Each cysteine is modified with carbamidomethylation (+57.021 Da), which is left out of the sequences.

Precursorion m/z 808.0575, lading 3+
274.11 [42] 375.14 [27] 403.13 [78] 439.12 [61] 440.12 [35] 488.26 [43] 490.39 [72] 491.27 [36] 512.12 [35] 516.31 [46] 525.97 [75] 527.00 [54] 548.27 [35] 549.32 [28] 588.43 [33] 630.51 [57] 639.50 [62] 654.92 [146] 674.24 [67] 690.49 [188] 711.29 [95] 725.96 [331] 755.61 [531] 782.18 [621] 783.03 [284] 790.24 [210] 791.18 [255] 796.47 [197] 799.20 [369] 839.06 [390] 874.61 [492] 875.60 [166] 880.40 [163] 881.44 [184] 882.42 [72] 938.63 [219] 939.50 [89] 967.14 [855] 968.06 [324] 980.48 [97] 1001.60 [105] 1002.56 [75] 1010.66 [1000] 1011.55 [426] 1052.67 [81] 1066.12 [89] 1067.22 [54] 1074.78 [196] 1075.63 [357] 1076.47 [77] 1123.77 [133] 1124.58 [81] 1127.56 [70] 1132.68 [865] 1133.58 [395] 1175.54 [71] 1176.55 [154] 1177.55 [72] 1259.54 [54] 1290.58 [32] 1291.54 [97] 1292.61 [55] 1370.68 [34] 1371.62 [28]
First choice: SADESGQALLAAGHYASDEVR[Label:13C(6)15N(4)]EK[Label:13C(6)15N(2)]
ID confidence: very strong
Precursor mass error: -0.8 ppm
Explained intensity: 55%
Cleavages seen: 11 of 22
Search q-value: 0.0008
Species: Homo sapiens
Annotated peaks: {"y19++": 1010.66, "y21++": 1132.68, "y18++": 967.14, "y14++": 782.18, "y21+++": 755.61, "y16++": 874.61, "y15++": 839.06, "y13++": 725.96, "y17++": 938.63, "y12++": 690.49, "y7+": 880.40, "b14++ or y11++": 654.92, "y21-H2O++": 1123.77, "y19-H2O++": 1001.60, "y11-NH3+ or b14-NH3+": 1291.54, "y20-H2O++": 1066.12, "b4+": 403.13, "y19+++": 674.24, "b3+": 274.11, "a4+": 375.14}

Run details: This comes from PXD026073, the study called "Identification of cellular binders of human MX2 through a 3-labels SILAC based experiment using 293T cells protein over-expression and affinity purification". Biological source: Homo sapiens. Recorded for this sample: strain: 293T; material: cell lysate; extract: streptavidin affinity purification. Cleaved with trypsin. Which instrument? LTQ Orbitrap Velos. Expect fragment mass errors of up to 0.5 m/z.